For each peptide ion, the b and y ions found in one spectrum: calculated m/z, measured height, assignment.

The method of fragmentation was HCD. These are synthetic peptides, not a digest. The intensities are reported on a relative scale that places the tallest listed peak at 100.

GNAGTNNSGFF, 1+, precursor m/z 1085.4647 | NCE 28
166.086	11	y1
172.072	23	b2
243.109	23	b3
300.130	21	b4
313.155	39	y2
370.176	10	y3
401.178	28	b5
515.221	49	b6
571.251	45	y5
629.264	74	b7
685.294	78	y6
716.296	100	b8
773.317	44	b9
786.342	30	y7
843.363	64	y8
914.400	90	y9
920.386	70	b10

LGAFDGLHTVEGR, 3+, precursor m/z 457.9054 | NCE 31
171.113	93	b2
175.119	24	y1
181.095	4	y3^2
232.140	38	y2
242.150	16	b3
349.683	44	y6^2
361.183	15	y3
406.225	9	y7^2
434.735	56	y8^2
460.251	27	y4
492.249	43	y9^2
561.299	69	y5
565.783	50	y10^2
601.302	36	y11^2
629.812	100	y12^2
698.358	79	y6
811.442	13	y7
868.464	21	y8

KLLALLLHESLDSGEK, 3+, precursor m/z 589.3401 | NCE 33
147.113	76	y1
242.186	27	b2
333.177	11	y3
420.209	84	y4
426.307	11	b4
451.813	12	b8^2
501.230	70	y9^2
516.334	18	b9^2
535.236	11	y5
539.392	14	b5
557.772	21	y10^2
614.314	20	y11^2
648.320	19	y6
652.476	27	b6
670.856	37	y12^2
706.375	60	y13^2
735.352	59	y7
762.917	100	y14^2
765.560	21	b7
819.459	64	y15^2
864.395	71	y8
1001.453	78	y9
1114.537	33	y10

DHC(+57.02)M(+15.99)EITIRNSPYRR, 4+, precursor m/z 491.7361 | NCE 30
175.119	25	y1
253.093	100	b2
413.124	15	b3
425.914	41	y10^3
571.284	81	y13^3
581.826	8	y9^2
689.202	6	b5
702.889	18	y11^2
1633.710	5	b13

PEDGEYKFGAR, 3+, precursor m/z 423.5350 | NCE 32
175.119	23	y1
225.627	2	y4^2
227.103	13	b2
246.156	3	y2
289.674	6	y5^2
303.178	41	y3
342.130	13	b3
371.206	8	y6^2
399.151	6	b4
435.727	1	y7^2
450.246	100	y4
464.238	11	y8^2
512.225	1	b9^2
521.751	11	y9^2
528.194	12	b5
578.341	23	y5
586.273	8	y10^2
691.257	2	b6
741.404	14	y6
819.352	1	b7
870.447	1	y7
927.468	4	y8
1042.495	1	y9

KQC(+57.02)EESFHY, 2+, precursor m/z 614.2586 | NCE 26
182.081	3	y1
257.161	6	b2
319.140	55	y2
406.167	1	y6^2
417.191	4	b3
466.208	8	y3
523.722	100	b8^2
546.234	3	b4
550.211	11	y8^2
553.241	17	y4
675.277	8	b5
682.283	12	y5
762.309	9	b6
811.326	11	y6
909.377	100	b7
971.356	71	y7
1046.436	6	b8
1099.415	38	y8

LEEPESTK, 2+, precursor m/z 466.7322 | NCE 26
147.113	4	y1
243.134	100	b2
248.160	5	y2
281.148	6	y5^2
335.193	15	y3
372.177	19	b3
464.235	4	y4
561.288	99	y5
690.330	98	y6
819.373	50	y7

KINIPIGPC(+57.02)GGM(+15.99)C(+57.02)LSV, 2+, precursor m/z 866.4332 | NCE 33
118.086	3	y1
205.118	19	y2
242.186	7	b2
318.202	2	y3
356.229	16	b3
469.313	100	b4
478.233	4	y4
525.792	1	b10^2
554.303	4	b11^2
566.366	10	b5
625.268	3	y5
627.820	5	b12^2
679.450	38	b6
707.836	9	b13^2
736.472	12	b7
764.378	2	b14^2
807.894	2	b15^2
833.524	1	b8
993.555	5	b9
996.395	8	y9
1050.576	2	b10
1053.416	18	y10
1107.598	5	b11
1166.500	1	y11
1254.633	6	b12
1263.553	18	y12
1414.664	1	b13

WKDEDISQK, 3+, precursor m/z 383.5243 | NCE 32
147.113	43	y1
181.605	2	y3^2
238.147	2	y4^2
275.171	10	y2
280.129	1	b4^2
315.182	6	b2
337.643	2	b5^2
362.203	100	y3
430.208	5	b3
475.287	20	y4
481.743	8	y8^2
559.251	3	b4
590.314	8	y5
674.278	15	b5
719.357	5	y6
834.384	10	y7